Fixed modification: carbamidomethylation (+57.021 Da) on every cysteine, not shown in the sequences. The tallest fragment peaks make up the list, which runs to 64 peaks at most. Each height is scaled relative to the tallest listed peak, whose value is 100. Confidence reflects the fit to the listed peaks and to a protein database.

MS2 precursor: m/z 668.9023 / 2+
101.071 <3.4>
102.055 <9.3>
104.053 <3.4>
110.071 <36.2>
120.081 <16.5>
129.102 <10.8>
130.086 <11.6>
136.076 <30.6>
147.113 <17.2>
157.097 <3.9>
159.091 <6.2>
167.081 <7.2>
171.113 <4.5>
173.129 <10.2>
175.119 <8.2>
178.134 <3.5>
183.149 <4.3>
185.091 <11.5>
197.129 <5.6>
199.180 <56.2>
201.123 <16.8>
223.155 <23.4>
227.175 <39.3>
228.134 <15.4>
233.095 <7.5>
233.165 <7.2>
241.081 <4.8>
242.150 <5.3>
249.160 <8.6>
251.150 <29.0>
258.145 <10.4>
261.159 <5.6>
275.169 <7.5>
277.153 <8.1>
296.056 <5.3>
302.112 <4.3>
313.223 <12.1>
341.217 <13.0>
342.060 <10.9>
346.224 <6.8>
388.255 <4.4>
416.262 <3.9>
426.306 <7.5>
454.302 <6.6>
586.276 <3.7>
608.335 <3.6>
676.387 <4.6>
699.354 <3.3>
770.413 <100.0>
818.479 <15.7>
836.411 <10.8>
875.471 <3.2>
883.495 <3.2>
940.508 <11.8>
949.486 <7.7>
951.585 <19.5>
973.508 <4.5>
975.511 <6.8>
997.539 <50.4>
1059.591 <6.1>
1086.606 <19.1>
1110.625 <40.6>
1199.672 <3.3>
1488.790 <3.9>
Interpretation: LLLGGLPQEGLAR
How sure: high, 99%
PTMs: none
Calculated monoisotopic mass: 1335.7874 Da
Precursor error: +2.0 ppm
Intensity explained: 44%
Bonds covered: 7 of 12
Peptide ends: one end was not made by the enzyme
Order taken from the database: P7-E9, G10-A12
Explained peaks:
- y1 +R, 175.119
- y4 +GLA, 416.262
- y7 +PQE, 770.413
- y8 +L, 883.495
- y9 +G, 940.508
- y10 +G, 997.539
- y11 +L, 1110.625
- b2 +LL, 227.175
- b5 +LGG, 454.302
- a2, 199.180
- a5, 426.306
- LGG internal, 228.134
- GLA internal, 242.150
- LLGG internal, 341.217
- Imm-Q, 101.071
- Imm-E, 102.055

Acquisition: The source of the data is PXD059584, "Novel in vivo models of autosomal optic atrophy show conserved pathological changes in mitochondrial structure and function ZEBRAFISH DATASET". The specimen is from Danio rerio. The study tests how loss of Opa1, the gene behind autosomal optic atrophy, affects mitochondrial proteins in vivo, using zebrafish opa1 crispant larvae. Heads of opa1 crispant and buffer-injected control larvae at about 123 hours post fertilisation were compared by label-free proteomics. Sample details: material: larval heads. Proteins were subjected to digestion with trypsin. The measurements were made on Q Exactive. Multiply charged fragments may be listed at their singly charged m/z, since the data were charge-deconvoluted.